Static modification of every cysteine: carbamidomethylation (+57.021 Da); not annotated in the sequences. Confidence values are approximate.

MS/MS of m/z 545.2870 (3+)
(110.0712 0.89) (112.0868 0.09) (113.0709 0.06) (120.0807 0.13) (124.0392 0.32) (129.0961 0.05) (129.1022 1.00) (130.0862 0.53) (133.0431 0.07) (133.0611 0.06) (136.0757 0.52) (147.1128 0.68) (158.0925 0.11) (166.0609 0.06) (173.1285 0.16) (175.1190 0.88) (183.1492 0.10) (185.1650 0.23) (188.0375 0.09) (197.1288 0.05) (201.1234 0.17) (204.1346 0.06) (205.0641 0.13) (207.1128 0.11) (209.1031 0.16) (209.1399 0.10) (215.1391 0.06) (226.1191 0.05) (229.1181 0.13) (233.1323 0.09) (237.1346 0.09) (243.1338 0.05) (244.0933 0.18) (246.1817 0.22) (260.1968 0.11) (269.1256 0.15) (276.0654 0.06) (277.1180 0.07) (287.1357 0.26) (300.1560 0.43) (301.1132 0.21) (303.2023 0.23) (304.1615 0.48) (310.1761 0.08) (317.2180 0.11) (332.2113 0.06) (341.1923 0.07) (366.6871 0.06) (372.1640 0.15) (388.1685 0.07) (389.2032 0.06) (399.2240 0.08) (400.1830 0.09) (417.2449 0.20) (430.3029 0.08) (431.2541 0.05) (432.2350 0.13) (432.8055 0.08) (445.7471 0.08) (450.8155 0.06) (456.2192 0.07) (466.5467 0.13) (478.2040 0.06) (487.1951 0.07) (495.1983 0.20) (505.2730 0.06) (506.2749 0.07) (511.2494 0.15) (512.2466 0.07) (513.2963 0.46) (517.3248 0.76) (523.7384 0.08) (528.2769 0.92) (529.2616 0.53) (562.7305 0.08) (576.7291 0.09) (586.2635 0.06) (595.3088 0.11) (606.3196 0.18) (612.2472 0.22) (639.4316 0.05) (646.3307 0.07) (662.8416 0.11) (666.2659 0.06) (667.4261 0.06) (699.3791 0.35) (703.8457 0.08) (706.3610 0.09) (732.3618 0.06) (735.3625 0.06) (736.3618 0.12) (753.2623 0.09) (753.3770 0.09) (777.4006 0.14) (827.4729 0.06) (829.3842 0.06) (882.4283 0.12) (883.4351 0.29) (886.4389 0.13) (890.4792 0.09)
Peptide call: KVDCNVGRPQVAYK, 60%
Measured neutral mass: 1632.839 Da
Peak annotations: [(112.0868, "imm R-NH3"), (129.1022, "y1-H2O"), (130.0862, "y1-NH3"), (133.0431, "imm C(cam)"), (136.0757, "imm Y"), (147.1128, "y1"), (310.1761, "y2"), (431.2541, "y7^2"), (646.3307, "y11^2"), (662.8416, "b12^2"), (703.8457, "y12^2"), (735.3625, "b13-H2O^2"), (753.3770, "y13^2")]

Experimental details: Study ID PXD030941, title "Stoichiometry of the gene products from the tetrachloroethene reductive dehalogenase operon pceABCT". The sample was obtained from Dehalobacter restrictus. Proteins were cut into peptides with trypsin. Acquisition details: instrument Orbitrap Exploris 480, fragmentation HCD.